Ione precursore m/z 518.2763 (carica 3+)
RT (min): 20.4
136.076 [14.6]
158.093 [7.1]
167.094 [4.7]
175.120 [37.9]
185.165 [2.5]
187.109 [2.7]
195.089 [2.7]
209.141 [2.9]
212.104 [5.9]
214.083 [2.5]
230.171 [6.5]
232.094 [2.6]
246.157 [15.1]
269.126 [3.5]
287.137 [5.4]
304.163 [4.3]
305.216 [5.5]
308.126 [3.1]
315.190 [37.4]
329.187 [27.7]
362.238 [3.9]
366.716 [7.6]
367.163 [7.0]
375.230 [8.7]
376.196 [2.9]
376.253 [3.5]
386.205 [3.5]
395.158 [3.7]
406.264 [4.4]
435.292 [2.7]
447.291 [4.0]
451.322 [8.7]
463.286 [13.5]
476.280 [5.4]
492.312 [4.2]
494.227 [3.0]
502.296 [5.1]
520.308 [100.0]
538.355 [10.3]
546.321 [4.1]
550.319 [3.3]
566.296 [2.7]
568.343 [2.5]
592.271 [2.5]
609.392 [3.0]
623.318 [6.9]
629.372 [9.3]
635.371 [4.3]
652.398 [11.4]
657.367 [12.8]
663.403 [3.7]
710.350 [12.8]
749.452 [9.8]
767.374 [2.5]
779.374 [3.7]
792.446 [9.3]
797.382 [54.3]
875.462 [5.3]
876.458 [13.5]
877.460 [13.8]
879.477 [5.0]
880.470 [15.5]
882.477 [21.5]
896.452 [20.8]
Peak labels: y1 +R at 175.120 | y2 +E at 304.163 | y4 +YV at 566.296 | y5 +G at 623.318 | y6 +S at 710.350 | y7 +S at 797.382 | y8 +V at 896.452 | b1 +[TMTpro]-G at 362.238 | b2 +T at 463.286 | b3 +G at 520.308 | b4 +H at 657.367 | b4 2+ at 329.187 | y1-NH3 at 158.093 | y2-NH3 at 287.137 | y3-NH3 at 386.205 | y7-H2O at 779.374 | b3-H2O at 502.296 | a2 at 435.292 | a3 at 492.312 | a4 at 629.372 | int(GH-CO) at 167.094 | int(VS) at 187.109 | int(GH) at 195.089 | int(SSG-H2O) at 214.083 | int(SSG) at 232.094 | int(SGY) at 308.126 | int(SSGY) at 395.158 | imm(Y) at 136.076 | tag ion at 305.216
Likeliest peptide: [TMTpro]-GTGHVSSGYVER (prob. 99%)
Modified residues: a TMTpro tag on the N-terminus
Calculated monoisotopic mass: 1551.7966 Da
Precursor mass error: +6.7 ppm
Explained intensity: 58%
Cleavages seen: 10 of 11
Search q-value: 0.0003
Protein match: Serine/threonine-protein phosphatase 4 regulatory subunit 3A (Ppp4r3a, Q6P2K6)
Residues: 23-34
Species: Mus musculus
Neutral mass: 1551.807 Da

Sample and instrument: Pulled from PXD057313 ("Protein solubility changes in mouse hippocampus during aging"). Species of origin: Mus musculus. Experimental condition: run type: fraction series; material: hippocampus; fraction: 27. Digested with trypsin. Instrument = Orbitrap Exploris 480; fragmentation = HCD.